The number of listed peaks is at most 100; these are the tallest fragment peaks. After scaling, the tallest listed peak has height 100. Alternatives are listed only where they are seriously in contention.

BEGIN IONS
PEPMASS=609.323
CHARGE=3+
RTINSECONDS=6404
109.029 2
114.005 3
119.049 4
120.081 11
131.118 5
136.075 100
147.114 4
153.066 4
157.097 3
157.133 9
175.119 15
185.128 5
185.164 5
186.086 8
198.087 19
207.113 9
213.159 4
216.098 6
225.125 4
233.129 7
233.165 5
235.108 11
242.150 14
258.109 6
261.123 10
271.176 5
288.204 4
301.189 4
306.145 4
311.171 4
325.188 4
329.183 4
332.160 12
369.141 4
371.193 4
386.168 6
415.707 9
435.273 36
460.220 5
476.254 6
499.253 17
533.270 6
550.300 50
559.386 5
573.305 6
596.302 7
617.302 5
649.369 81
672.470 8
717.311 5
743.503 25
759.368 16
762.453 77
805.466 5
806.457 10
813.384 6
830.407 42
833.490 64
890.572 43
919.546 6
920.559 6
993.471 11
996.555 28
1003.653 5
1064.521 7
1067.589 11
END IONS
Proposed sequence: LQEGAPYAYALVDFIR, probability 0.99
Modifications: none | Formula: C86H128N20O24 | Monoisotopic mass: 1824.9410 Da | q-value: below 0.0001 | From protein: DNA topoisomerase I (TGME49_234360, S8F040) | Observed mass: 1824.947 Da
Ion assignments: 120.08 (immonium F) | 136.08 (immonium Y) | 157.13 (AL-CO internal) | 175.12 (y1) | 185.13 (AL internal) | 185.16 (LV-CO internal) | 207.11 (YA-CO internal) | 213.16 (LV internal) | 225.13 (b2-NH3) | 233.13 (PY-CO internal) | 235.11 (YA internal) | 242.15 (b2) | 258.11 (QE internal) | 261.12 (PY internal) | 271.18 (y2-NH3) | 288.20 (y2) | 306.15 (AYA internal) | 325.19 (y5^2+) | 332.16 (APY internal) | 371.19 (b3) | 386.17 (QEGA internal) | 435.27 (y3) | 499.25 (b5) | 533.27 (y4-NH3) | 550.30 (y4) | 596.30 (b6) | 649.37 (y5) | 759.37 (b7) | 762.45 (y6) | 813.38 (b8-NH3) | 830.41 (b8) | 833.49 (y7) | 993.47 (b9) | 996.56 (y8) | 1067.59 (y9)

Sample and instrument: organism=Toxoplasma gondii ME49. Protease used: trypsin. Which instrument? Orbitrap Eclipse.